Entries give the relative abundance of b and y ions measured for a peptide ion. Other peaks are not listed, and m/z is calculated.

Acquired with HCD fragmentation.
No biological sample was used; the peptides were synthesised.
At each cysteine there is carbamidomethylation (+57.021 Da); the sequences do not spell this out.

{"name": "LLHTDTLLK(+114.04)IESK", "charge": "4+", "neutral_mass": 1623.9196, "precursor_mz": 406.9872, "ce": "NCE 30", "peaks": [[147.113, 28, "y1"], [182.621, 1, "b3^2+"], [227.175, 9, "b2"], [234.145, 94, "y2"], [238.639, 4, "y4^2+"], [290.658, 8, "b5^2+"], [341.182, 7, "b6^2+"], [359.708, 7, "y5^2+"], [363.187, 42, "y3"], [364.234, 21, "b3"], [397.724, 4, "b7^2+"], [416.250, 20, "y6^2+"], [454.266, 1, "b8^2+"], [465.282, 7, "b4"], [472.792, 3, "y7^2+"], [476.271, 100, "y4"], [504.619, 5, "y12^3+"], [575.335, 3, "b9^2+"], [580.309, 21, "b5"], [681.357, 85, "b6"], [718.409, 41, "y5"], [794.441, 40, "b7"], [831.493, 17, "y6"], [907.525, 10, "b8"]]}

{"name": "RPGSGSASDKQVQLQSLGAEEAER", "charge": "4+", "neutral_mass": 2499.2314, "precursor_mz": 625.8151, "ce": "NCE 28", "peaks": [[175.119, 5, "y1"], [254.161, 2, "b2"], [304.162, 4, "y2"], [350.672, 2, "b8^2+"], [352.664, 2, "y6^2+"], [375.199, 9, "y3"], [381.175, 2, "y7^2+"], [433.553, 8, "b13^3+"], [437.717, 5, "y8^2+"], [471.248, 5, "b14^3+"], [472.233, 3, "b10^2+"], [481.233, 1, "y9^2+"], [504.241, 17, "y4"], [513.934, 3, "b15^3+"], [536.263, 11, "b11^2+"], [542.268, 3, "b6"], [542.945, 16, "b16^3+"], [585.797, 21, "b12^2+"], [599.646, 3, "b18^3+"], [613.305, 6, "b7"], [633.284, 23, "y5"], [649.826, 45, "b13^2+"], [700.337, 2, "b8"], [704.321, 16, "y6"], [706.368, 27, "b14^2+"], [761.342, 100, "y7"], [770.397, 12, "b15^2+"], [813.913, 19, "b16^2+"], [815.364, 5, "b9"], [870.455, 3, "b17^2+"], [874.427, 14, "y8"], [898.966, 6, "b18^2+"], [934.485, 2, "b19^2+"], [943.459, 3, "b10"], [944.474, 2, "y17^2+"], [961.458, 26, "y9"], [1071.518, 1, "b11"], [1089.517, 4, "y10"]]}

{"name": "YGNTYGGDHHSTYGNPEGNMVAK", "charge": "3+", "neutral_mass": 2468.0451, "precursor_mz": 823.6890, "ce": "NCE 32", "peaks": [[147.113, 30, "y1"], [218.150, 52, "y2"], [221.092, 54, "b2"], [317.218, 24, "y3"], [335.135, 43, "b3"], [423.213, 30, "y8^2+"], [436.183, 24, "b4"], [448.259, 13, "y4"], [562.302, 9, "y5"], [595.237, 9, "b11^2+"], [599.246, 2, "b5"], [619.323, 41, "y6"], [645.760, 7, "b12^2+"], [713.289, 9, "b7"], [748.366, 20, "y7"], [752.846, 7, "y14^2+"], [812.824, 15, "b15^2+"], [821.376, 17, "y15^2+"], [845.419, 100, "y8"], [907.400, 7, "y17^2+"], [925.872, 2, "b17^2+"], [935.910, 28, "y18^2+"], [959.461, 13, "y9"], [965.375, 9, "b9"], [1011.404, 11, "b19^2+"], [1016.483, 28, "y10"], [1017.442, 35, "y19^2+"], [1067.966, 11, "y20^2+"], [1102.434, 4, "b10"], [1153.498, 9, "y22^2+"], [1179.546, 13, "y11"], [1189.466, 24, "b11"], [1280.594, 11, "y12"], [1290.513, 11, "b12"], [1367.626, 22, "y13"], [1504.685, 11, "y14"], [1510.598, 4, "b14"], [1624.641, 9, "b15"]]}

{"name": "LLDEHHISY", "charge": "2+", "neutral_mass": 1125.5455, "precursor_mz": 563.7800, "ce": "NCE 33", "peaks": [[182.081, 51, "y1"], [227.175, 32, "b2"], [269.113, 65, "y2"], [342.202, 11, "b3"], [373.185, 15, "b6^2+"], [429.727, 7, "b7^2+"], [450.696, 12, "y7^2+"], [471.245, 5, "b4"], [473.243, 22, "b8^2+"], [507.238, 27, "y8^2+"], [519.256, 23, "y4"], [608.304, 13, "b5"], [656.315, 23, "y5"], [745.363, 100, "b6"], [785.358, 12, "y6"], [858.447, 22, "b7"], [900.385, 95, "y7"], [945.479, 5, "b8"], [1013.469, 38, "y8"]]}

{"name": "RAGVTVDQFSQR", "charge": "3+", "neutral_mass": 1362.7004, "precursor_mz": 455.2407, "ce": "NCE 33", "peaks": [[175.119, 23, "y1"], [243.145, 3, "b5^2+"], [285.167, 13, "b3"], [303.178, 10, "y2"], [350.193, 2, "b7^2+"], [384.235, 40, "b4"], [390.210, 85, "y3"], [485.283, 100, "b5"], [537.278, 86, "y4"], [584.352, 39, "b6"], [665.337, 40, "y5"], [699.378, 45, "b7"], [780.363, 47, "y6"], [827.437, 20, "b8"], [879.432, 4, "y7"]]}

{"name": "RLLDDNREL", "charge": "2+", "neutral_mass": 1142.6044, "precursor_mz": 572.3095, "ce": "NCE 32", "peaks": [[132.102, 5, "y1"], [270.192, 3, "b2"], [383.277, 8, "b3"], [442.241, 16, "b7^2+"], [498.303, 48, "b4"], [506.762, 11, "b8^2+"], [531.289, 100, "y4"], [613.330, 83, "b5"], [646.315, 29, "y5"], [727.373, 7, "b6"], [761.342, 7, "y6"], [874.427, 15, "y7"], [987.511, 14, "y8"]]}

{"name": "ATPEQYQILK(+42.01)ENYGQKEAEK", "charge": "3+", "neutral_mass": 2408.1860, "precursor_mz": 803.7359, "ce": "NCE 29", "peaks": [[147.113, 24, "y1"], [173.092, 43, "b2"], [276.155, 15, "y2"], [347.193, 24, "y3"], [399.187, 2, "b4"], [476.235, 15, "y4"], [476.740, 11, "y8^2+"], [533.762, 15, "y9^2+"], [598.283, 9, "y10^2+"], [604.330, 15, "y5"], [683.336, 37, "y11^2+"], [732.389, 7, "y6"], [739.878, 48, "y12^2+"], [789.410, 46, "y7"], [796.420, 37, "y13^2+"], [860.449, 30, "y14^2+"], [941.981, 63, "y15^2+"], [952.473, 24, "y8"], [1006.010, 72, "y16^2+"], [1044.536, 2, "b9"], [1066.516, 37, "y9"], [1067.526, 15, "b18^2+"], [1070.531, 39, "y17^2+"], [1119.058, 100, "y18^2+"], [1195.559, 41, "y10"], [1365.664, 30, "y11"], [1478.749, 20, "y12"], [1591.833, 9, "y13"]]}

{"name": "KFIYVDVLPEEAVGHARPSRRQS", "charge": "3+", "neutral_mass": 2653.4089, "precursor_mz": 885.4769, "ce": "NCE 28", "peaks": [[276.171, 36, "b2"], [389.255, 57, "b3"], [552.318, 36, "b4"], [651.386, 29, "b5"], [661.363, 14, "y12^2+"], [725.885, 14, "y13^2+"], [730.395, 7, "y6"], [766.413, 29, "b6"], [838.932, 100, "y15^2+"], [865.482, 21, "b7"], [895.474, 64, "y16^2+"], [945.009, 64, "y17^2+"], [978.566, 14, "b8"], [1002.522, 100, "y18^2+"], [1052.056, 64, "y19^2+"], [1133.588, 79, "y20^2+"], [1190.130, 36, "y21^2+"], [1263.664, 21, "y22^2+"]]}

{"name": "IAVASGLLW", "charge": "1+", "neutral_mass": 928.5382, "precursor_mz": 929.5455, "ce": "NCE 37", "peaks": [[185.128, 100, "b2"], [205.097, 29, "y1"], [284.197, 76, "b3"], [318.181, 36, "y2"], [355.234, 33, "b4"], [442.266, 57, "b5"], [499.287, 59, "b6"], [612.372, 10, "b7"]]}